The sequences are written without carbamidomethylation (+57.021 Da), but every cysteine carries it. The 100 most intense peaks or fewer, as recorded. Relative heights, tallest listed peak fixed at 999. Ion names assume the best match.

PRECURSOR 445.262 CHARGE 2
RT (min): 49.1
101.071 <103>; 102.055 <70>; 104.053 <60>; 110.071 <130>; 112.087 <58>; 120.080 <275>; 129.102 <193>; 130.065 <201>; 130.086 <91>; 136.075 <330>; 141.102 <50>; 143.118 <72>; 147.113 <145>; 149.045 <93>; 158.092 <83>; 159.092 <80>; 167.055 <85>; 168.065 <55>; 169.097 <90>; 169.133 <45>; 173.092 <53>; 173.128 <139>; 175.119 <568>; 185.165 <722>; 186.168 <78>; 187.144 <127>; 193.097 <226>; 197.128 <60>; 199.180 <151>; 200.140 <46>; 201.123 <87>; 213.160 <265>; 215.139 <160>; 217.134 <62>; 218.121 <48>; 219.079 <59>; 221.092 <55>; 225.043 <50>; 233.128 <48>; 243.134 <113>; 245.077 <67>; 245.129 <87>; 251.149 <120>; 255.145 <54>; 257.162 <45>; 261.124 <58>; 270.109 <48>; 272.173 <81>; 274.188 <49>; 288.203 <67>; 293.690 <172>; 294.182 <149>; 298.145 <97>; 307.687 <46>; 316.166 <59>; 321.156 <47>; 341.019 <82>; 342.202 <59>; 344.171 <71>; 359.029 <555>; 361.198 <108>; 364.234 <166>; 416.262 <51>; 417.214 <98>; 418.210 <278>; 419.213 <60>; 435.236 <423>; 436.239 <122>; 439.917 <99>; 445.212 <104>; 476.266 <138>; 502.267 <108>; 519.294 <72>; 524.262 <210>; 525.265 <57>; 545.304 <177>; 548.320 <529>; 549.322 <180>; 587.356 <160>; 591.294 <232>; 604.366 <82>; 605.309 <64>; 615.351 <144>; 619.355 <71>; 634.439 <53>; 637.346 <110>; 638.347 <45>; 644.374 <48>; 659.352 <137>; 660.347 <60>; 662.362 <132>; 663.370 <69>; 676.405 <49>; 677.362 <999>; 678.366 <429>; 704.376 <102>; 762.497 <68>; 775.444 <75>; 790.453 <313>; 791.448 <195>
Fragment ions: 102.055 [imm(E)] | 112.087 [imm(R-NH3)] | 136.075 [imm(Y)] | 158.092 [y1-NH3] | 175.119 [y1] | 185.165 [a2] | 186.168 [a2 13C] | 213.160 [b2] | 321.156 [y2-NH3] | 342.202 [b3] | 418.210 [y3-NH3] | 419.213 [y3-NH3 13C] | 435.236 [y3] | 436.239 [y3 13C] | 548.320 [y4] | 549.322 [y4 13C] | 659.352 [y5-H2O] | 677.362 [y5] | 678.366 [y5 13C] | 790.453 [y6]
Peptide: VLELPYR
How sure: 0.99
Formula: C42H68N10O11; Monoisotopic mass: 888.5069 Da; Cleavages seen: 5 of 6; From protein: Leukocyte elastase inhibitor (SERPINB1, A0A6J2DRB2); Organism: Zalophus californianus; Neutral mass: 888.509 Da

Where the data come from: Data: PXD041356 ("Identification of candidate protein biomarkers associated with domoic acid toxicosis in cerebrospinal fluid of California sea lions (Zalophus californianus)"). The sample derives from Zalophus californianus. Proteomics of cerebrospinal fluid from stranded California sea lions to find candidate biomarkers of domoic acid toxicosis. Animals were grouped as acute toxicosis (n=8), chronic toxicosis (n=19) or no toxicosis (n=13), with 40 post-mortem CSF samples analysed label-free. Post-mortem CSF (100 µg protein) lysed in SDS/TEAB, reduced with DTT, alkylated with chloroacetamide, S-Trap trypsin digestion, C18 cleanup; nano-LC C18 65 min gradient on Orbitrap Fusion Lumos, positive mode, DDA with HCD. Digestion: trypsin. Instrument: Orbitrap Fusion Lumos.